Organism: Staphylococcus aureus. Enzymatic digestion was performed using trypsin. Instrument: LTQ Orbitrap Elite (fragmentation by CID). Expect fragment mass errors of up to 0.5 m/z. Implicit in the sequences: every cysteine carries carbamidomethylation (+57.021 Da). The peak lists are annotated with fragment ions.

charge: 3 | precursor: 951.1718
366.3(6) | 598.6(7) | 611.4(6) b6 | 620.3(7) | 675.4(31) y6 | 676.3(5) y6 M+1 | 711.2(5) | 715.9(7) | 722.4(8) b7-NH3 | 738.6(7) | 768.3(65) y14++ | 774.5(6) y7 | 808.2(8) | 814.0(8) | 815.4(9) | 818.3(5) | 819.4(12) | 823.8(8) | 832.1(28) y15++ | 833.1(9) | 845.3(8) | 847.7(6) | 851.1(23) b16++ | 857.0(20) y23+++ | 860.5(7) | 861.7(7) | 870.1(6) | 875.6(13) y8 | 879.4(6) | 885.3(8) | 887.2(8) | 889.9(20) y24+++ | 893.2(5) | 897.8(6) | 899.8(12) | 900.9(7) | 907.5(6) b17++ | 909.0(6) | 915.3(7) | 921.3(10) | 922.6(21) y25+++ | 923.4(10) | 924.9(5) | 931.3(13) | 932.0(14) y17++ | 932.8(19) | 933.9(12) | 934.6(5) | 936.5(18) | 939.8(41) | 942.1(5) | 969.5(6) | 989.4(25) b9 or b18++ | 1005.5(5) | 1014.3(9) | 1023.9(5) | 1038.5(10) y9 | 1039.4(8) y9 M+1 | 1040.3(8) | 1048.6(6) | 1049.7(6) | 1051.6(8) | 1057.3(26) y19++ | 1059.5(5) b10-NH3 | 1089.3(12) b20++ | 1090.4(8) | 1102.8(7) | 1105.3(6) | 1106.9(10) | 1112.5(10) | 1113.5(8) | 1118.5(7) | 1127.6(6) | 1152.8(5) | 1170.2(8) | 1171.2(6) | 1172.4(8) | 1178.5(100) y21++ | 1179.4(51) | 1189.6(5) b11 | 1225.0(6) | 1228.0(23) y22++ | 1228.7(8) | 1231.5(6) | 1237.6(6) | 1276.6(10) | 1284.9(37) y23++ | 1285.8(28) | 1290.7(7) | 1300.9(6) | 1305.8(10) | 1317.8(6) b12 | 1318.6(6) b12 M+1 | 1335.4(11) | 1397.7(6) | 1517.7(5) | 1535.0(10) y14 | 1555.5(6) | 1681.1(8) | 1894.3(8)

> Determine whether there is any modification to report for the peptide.
Negative.

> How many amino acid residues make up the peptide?
It has 26 residues.

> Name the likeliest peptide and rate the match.
SPVNVNQSYSIKPGTKLYTVPWGTSK (confidence 0.99)

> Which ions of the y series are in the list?
y6, y7, y8, y9, y14, y15, y17, y19, y21, y22, y23, y24 and y25.